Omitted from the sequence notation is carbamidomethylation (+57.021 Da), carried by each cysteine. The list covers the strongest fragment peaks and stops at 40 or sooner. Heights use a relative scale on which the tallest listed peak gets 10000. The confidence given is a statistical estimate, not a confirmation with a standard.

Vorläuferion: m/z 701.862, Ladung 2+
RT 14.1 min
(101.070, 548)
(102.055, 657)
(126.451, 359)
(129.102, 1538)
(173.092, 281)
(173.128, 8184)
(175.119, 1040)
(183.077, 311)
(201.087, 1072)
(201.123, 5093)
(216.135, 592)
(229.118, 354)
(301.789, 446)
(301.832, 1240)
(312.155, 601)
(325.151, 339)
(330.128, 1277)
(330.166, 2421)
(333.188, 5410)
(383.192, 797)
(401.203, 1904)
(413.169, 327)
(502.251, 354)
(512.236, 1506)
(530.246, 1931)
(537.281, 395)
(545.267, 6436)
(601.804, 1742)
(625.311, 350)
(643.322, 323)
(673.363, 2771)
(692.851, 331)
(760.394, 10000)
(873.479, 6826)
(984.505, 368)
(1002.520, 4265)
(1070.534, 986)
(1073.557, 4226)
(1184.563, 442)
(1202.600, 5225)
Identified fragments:
ion	m/z
y1	175.119
y3	333.188
y5	545.267
y6	673.363
y7	760.394
y8	873.479
y9	1002.520
y10	1073.557
y10++	537.281
y11	1202.600
y11++	601.804
b2	201.123
b3	330.166
b4	401.203
b5	530.246
b10	1070.534
y9-H2O	984.505
b3-H2O	312.155
b4-H2O	383.192
b5-H2O	512.236
a2	173.128
a5	502.251
p-H2O++	692.851
int(EA-CO)	173.092
int(EA-H2O)	183.077
int(EA)	201.087
int(SK)	216.135
int(VE)	229.118
int(EAE)	330.128
imm. E	102.055
Top hit: TVEAEISKPDGTR [very high]
Mods: none; Molecular formula: C58H99N17O23; Monoisotopic mass: 1401.7100 Da; Bond coverage: 9 of 12; Source protein: NADH:ubiquinone reductase (non-electrogenic) (SMACR_01935, A0A8S8ZGP8); Position in protein: 362-374; Species: Sordaria macrospora; Residues the ladder does not order: T1-V2, P9-D10, G11-T12

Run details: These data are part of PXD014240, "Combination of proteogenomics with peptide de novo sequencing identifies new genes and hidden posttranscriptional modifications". Taxonomy: Sordaria macrospora. Experimental condition: strain: R19027 (wild type); genotype: wild type; genome: PRJNA391581; material: mycelium; time: 7 days; medium: BMM liquid medium; method: trypsin digestion, pH 8. Cleaved with trypsin.